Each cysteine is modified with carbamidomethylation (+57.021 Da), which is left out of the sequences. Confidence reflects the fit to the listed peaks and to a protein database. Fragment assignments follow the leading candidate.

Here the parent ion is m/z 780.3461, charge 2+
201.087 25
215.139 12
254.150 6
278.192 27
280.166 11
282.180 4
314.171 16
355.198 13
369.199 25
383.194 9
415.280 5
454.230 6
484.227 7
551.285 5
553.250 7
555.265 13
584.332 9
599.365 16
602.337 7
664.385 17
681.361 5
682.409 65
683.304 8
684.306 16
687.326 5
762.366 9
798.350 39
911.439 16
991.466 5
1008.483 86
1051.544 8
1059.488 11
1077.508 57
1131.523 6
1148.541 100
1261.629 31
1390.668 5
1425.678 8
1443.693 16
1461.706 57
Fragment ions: 201.087 b2, 314.171 b3, 369.199 y3, 454.230 b5-H3PO4, 484.227 y4, 551.285 b6-H3PO4, 555.265 y5, 684.306 y6, 798.350 y7, 911.439 y8, 991.466 y9-NH3, 1008.483 y9, 1077.508 y10-H3PO4, 1148.541 y11-H3PO4, 1261.629 y12-H3PO4, 1390.668 y13-H3PO4
Ranking:
#1 AELAS[Phospho]PLNEADGHR 99%
Monoisotopic mass: 1558.6777 Da | Precursor error: -0.0 ppm | Matched intensity: 57% | Backbone bonds with an ion: 9 of 13 | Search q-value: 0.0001 | Measured neutral mass: 1558.678 Da | Stretches of unproven order: A1-E2, A4-S5, G12-R14

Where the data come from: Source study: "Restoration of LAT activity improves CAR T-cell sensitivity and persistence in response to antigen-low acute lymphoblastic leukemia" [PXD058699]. Sample species: Homo sapiens. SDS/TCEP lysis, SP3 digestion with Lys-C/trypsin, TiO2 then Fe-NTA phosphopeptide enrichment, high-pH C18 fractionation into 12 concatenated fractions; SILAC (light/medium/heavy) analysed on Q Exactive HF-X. The proteins had been digested by trypsin. The data come from Q Exactive HF-X. These are deconvoluted peaks, so an ion of higher charge, the precursor included, can appear at its 1+ m/z.